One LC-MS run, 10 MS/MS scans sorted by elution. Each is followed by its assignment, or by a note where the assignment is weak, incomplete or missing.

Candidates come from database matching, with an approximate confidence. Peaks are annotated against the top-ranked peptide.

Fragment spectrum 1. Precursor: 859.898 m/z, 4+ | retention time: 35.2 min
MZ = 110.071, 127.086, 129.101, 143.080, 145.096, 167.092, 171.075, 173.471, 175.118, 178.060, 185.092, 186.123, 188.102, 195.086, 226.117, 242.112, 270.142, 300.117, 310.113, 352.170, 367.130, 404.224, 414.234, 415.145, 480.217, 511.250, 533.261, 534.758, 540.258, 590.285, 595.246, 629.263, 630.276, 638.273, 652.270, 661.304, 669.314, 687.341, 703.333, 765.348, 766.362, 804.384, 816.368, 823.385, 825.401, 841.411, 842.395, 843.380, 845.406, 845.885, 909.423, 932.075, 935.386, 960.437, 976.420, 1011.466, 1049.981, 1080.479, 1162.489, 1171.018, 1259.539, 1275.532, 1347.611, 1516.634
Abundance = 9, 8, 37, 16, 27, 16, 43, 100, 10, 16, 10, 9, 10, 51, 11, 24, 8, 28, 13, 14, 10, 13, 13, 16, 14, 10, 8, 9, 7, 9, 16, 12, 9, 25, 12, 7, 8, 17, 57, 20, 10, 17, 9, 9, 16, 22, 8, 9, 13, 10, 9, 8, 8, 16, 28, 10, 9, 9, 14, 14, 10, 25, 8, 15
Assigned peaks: no assignments
Interpretation: no confident match
Neutral mass: 3435.563 Da

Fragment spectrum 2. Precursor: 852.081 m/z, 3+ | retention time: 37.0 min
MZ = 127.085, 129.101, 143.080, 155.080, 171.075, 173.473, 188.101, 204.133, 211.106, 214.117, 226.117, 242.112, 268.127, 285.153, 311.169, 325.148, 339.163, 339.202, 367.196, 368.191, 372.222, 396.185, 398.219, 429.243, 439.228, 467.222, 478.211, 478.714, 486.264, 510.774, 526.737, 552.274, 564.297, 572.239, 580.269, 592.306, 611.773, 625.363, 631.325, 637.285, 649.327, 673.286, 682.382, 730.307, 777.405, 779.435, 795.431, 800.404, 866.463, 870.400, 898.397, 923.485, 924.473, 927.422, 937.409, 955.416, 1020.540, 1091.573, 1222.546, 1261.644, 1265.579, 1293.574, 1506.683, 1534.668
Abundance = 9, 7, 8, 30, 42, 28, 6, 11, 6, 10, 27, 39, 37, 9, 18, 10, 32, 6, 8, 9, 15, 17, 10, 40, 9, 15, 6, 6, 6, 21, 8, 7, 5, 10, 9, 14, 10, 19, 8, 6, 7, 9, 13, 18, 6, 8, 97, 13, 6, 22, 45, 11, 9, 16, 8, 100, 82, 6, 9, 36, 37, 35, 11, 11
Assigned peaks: no assignments
Interpretation: unassigned
Neutral mass: 2553.221 Da

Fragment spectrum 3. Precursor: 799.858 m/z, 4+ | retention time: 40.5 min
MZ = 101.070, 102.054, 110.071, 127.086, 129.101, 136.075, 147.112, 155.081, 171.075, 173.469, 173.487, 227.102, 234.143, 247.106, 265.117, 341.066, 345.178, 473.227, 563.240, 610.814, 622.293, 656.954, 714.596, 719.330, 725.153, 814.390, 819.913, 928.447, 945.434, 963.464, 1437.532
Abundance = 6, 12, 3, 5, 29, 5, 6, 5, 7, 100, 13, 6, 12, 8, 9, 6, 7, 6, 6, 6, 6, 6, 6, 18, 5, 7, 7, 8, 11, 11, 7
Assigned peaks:
- Imm-Q, 101.070
- a1, 102.054
- y1-H2O, 129.101
- y1, 147.112
- y2, 234.143
- y3-H2O, 345.178
- y8 2+, 473.227
- y5, 622.293
- y6, 719.330
- y15 2+, 819.913
- y8, 945.434
- y18 2+, 963.464
Interpretation: EDSKEAEKS[+79.9663]GEATDGARPQALPEPMQESK with an M+1 precursor - 45% / EDS[+79.9663]KEAEKSGEATDGARPQALPEPMQESK with an M+1 precursor - 35% / EDSKEAEKSGEAT[+79.9663]DGARPQALPEPMQESK with an M+1 precursor - 5%
The site of the modification is ambiguous.
From protein: Chromogranin-A (CHGA, P10645)
Neutral mass: 3195.403 Da (M+1 peak)

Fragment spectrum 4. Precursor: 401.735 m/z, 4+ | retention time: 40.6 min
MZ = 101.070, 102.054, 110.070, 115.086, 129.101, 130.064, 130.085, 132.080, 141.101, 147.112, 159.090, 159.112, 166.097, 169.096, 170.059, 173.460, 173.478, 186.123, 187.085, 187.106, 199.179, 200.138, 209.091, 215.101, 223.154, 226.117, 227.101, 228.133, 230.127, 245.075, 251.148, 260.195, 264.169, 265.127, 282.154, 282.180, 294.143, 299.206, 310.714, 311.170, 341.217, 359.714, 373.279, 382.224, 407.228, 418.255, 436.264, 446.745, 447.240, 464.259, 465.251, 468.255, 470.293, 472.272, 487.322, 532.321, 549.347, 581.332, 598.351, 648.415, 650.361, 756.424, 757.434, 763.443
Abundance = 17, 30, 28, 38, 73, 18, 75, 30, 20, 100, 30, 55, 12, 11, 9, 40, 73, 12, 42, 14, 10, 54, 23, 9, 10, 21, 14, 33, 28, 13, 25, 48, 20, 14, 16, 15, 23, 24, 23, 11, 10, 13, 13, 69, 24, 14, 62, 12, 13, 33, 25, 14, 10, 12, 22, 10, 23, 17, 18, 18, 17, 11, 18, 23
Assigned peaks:
- Imm-Q, 101.070
- Imm-E, 102.054
- Imm-H, 110.070
- y1-H2O, 129.101
- y1-NH3, 130.085
- b2-H2O 2+, 141.101
- y1, 147.112
- y2, 260.195
- b2-NH3, 282.180
- b2, 299.206
- int NLI, 341.217
- y3, 373.279
- b6 2+, 382.224
- b3-H2O, 418.255
- b3, 436.264
- b7 2+, 446.745
- y4-NH3, 470.293
- y4, 487.322
- b4-NH3, 532.321
- b4, 549.347
- y5-NH3, 598.351
- b5, 648.415
- b6, 763.443
Interpretation: LK[+57.0215]HLVDEPQNLIK - 50% / LKH[+57.0215]LVDEPQNLIK - 20%
The site of the modification is ambiguous.
Neutral mass: 1602.911 Da

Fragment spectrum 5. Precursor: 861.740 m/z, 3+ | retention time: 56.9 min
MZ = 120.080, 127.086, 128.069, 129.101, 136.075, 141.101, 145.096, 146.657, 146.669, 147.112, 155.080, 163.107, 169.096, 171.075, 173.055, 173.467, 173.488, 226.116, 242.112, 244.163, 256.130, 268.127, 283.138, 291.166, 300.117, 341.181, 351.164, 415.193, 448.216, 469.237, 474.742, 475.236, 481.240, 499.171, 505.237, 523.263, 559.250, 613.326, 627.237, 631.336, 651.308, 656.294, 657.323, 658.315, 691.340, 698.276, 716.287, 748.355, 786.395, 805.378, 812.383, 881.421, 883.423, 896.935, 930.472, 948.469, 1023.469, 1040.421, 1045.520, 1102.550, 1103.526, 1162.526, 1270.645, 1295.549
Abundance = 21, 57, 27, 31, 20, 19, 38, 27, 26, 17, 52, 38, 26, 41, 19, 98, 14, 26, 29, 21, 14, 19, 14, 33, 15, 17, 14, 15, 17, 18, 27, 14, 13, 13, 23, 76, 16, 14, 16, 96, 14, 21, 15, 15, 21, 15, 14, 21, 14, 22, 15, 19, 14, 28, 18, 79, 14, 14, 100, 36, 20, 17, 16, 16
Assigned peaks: no assignments
Interpretation: none found
Neutral mass: 2582.198 Da

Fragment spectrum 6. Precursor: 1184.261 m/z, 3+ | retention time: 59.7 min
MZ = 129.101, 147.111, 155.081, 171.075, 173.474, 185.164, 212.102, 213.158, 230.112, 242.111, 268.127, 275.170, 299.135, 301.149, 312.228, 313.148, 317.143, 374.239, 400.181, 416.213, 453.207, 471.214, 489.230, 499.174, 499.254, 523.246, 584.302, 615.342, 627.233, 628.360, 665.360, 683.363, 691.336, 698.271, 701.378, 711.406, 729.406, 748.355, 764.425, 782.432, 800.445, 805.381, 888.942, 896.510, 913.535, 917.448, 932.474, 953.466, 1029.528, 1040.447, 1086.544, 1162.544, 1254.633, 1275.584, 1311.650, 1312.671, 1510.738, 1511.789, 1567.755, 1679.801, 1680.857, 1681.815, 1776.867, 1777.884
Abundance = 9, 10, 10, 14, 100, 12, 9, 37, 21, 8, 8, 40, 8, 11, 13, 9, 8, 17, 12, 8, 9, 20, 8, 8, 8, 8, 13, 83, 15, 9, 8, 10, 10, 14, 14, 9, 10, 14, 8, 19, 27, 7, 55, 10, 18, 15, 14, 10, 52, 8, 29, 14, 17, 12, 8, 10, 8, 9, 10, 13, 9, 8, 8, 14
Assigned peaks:
- y1-H2O, 129.101
- y1, 147.111
- y2, 275.170
- y3, 374.239
- b17 2+, 888.942
- b8, 932.474
- b17, 1776.867
- b17 13C, 1777.884
Interpretation: APEYIRMAASLNAGETTYSLEHASDLRVEVQK with an M+1 precursor - 60%
Neutral mass: 3549.761 Da (M+1 peak)

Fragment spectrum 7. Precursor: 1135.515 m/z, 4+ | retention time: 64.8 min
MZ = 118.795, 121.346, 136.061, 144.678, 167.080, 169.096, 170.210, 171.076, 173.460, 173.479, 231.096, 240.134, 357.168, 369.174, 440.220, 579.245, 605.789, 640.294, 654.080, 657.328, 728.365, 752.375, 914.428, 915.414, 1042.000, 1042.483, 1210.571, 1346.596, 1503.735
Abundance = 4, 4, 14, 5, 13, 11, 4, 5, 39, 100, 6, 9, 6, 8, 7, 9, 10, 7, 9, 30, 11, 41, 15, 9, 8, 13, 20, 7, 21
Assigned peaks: no assignments
Interpretation: not identified
Neutral mass: 4538.031 Da

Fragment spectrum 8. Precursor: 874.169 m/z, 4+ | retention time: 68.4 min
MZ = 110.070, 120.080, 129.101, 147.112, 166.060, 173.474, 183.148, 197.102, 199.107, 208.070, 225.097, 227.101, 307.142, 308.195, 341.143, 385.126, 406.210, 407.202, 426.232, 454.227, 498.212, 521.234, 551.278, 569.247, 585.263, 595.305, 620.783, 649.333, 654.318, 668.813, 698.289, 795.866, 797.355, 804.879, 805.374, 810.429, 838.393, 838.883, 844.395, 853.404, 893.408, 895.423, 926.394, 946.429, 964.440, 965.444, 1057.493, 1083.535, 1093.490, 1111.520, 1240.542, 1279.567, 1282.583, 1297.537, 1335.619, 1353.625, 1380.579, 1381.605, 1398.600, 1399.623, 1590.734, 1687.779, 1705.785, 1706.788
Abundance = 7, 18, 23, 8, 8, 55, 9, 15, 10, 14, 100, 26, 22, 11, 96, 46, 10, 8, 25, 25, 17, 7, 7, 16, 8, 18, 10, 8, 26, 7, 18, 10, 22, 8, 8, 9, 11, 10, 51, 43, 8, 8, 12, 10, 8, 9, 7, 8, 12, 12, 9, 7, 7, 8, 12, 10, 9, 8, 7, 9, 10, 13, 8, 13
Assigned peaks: no assignments
Interpretation: no reliable match
Neutral mass: 3492.647 Da

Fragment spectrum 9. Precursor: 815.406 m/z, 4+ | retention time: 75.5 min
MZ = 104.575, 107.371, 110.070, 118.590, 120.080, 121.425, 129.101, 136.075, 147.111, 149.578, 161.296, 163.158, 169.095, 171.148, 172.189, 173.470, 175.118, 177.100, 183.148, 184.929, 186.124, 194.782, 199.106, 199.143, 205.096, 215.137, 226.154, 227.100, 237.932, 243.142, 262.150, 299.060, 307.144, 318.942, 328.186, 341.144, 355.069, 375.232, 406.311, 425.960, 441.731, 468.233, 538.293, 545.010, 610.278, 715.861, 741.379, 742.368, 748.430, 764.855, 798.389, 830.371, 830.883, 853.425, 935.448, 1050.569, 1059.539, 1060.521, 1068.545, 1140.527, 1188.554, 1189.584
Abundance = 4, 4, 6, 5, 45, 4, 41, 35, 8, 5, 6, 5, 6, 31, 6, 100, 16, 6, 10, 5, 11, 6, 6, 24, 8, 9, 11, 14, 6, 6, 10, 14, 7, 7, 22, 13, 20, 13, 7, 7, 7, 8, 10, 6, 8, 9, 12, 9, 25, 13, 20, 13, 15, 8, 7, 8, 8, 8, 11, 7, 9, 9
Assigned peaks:
- Imm-F, 120.080
- Imm-Y, 136.075
- a2, 171.148
- y1, 175.118
- b2, 199.143
- int GGK, 243.142
- y2, 262.150
- b3, 328.186
- y3, 375.232
- y4, 538.293
- y13-H3PO4 2+, 715.861
- b14-H2O 2+, 741.379
- y6, 748.430
- y13 2+, 764.855
- y14 2+, 830.371
- y9-H3PO4, 1059.539
- b10, 1068.545
- y21 2+, 1188.554
Interpretation: VVELPKTDEGLGFNVMGGKEQNS[+79.9663]PIYISR with an M+1 precursor - 90%
Calculated mass: 3256.5839 Da
From protein: Protein lin-7 homolog A (LIN7A, O14910)
Neutral mass: 3257.595 Da (M+1 peak)

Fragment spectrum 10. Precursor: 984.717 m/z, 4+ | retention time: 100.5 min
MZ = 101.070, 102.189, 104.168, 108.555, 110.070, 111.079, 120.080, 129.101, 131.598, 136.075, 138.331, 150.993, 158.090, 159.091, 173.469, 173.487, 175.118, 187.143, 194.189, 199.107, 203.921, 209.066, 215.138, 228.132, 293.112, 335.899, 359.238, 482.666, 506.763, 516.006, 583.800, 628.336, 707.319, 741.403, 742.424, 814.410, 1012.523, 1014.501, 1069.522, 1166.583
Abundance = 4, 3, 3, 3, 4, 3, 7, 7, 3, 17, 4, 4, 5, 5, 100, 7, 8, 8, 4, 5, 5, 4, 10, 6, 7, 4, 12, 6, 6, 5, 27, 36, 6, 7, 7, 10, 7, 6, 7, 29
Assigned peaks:
- Imm-Q, 101.070
- Imm-Y, 136.075
- y1-NH3, 158.090
- Imm-W, 159.091
- y1, 175.118
- a2, 187.143
- int PT, 199.107
- b2, 215.138
- int QV, 228.132
- int YE, 293.112
- y3, 359.238
- y9 2+, 506.763
- y11 2+, 583.800
- y6, 628.336
- b6, 707.319
- y7, 814.410
- y9, 1012.523
- y10, 1069.522
- y11, 1166.583
Interpretation: TLYEEAEEANDLSQQVANLAIS[+79.9663]PTTPGPTWPGDALR with an M+1 precursor - 45% / TLYEEAEEANDLSQQVANLAISPTT[+79.9663]PGPTWPGDALR with an M+1 precursor - 20% / TLYEEAEEANDLS[+79.9663]QQVANLAISPTTPGPTWPGDALR with an M+1 precursor - 15% / TLYEEAEEANDLSQQVANLAISPT[+79.9663]TPGPTWPGDALR with an M+1 precursor - 5%
The site of the modification is ambiguous.
From protein: Neurochondrin (NCDN, Q9UBB6)
Neutral mass: 3934.839 Da (M+1 peak)

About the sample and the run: The sample derives from Homo sapiens. Sample conditions: material: brain, frontal cortex; hemisphere: right; extract: TiO2 phosphopeptide enrichment. The proteins were cleaved with trypsin. The spectra come from Orbitrap Fusion, and fragmentation was by HCD.